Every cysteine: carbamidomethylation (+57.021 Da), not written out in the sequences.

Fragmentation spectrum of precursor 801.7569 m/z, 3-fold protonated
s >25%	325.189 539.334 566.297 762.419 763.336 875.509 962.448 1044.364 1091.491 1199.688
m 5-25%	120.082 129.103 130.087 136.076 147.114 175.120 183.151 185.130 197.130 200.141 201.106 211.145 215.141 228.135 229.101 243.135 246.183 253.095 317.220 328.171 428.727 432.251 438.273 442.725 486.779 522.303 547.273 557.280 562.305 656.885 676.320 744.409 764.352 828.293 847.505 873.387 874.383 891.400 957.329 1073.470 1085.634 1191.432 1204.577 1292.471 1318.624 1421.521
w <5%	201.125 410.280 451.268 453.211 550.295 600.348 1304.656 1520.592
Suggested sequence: LSLHDPVLPLNIEAQSEDDAVK - secure, 99%
Mods: none
Chemical formula: C105H171N27O37
Precursor mass error: +6.6 ppm
Intensity explained: 70%
Precursor neutral mass: 2402.249 Da
Annotated peaks: 875.509 -> b8, 962.448 -> y9, 325.189 -> int(PLN), 1091.491 -> y10, 762.419 -> b7, 566.297 -> b5, 1199.688 -> b11, 129.103 -> y1-H2O, 874.383 -> y8-NH3, 183.151 -> int(LP-CO), 147.114 -> y1, 211.145 -> int(LP), 891.400 -> y8, 438.273 -> int(LPLN), 432.251 -> y4, 1318.624 -> y12, 486.779 -> b9^2, 200.141 -> int(LN-CO), 1204.577 -> y11, 1085.634 -> b10, 317.220 -> y3, 547.273 -> y5, 253.095 -> int(HD), 228.135 -> int(LN), 130.087 -> y1-NH3, 676.320 -> y6, 1073.470 -> y10-H2O, 243.135 -> int(IE), 847.505 -> a8, 656.885 -> b12^2, 215.141 -> int(IE-CO), 246.183 -> y2, 197.130 -> int(PV), 744.409 -> b7-H2O, 453.211 -> int(SLHD), 451.268 -> b4, 201.125 -> b2, 600.348 -> b11^2

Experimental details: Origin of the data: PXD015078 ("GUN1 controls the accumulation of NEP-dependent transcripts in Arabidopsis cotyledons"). The biological material was derived from Arabidopsis thaliana. Conditions of this sample: strain: Col-0; genotype: wild type; material: seedlings (cotyledons); treatment: lincomycin; time: 6 days after sowing; extract: soluble protein fraction. Enzyme: trypsin. The experiment used Q Exactive as its mass spectrometer.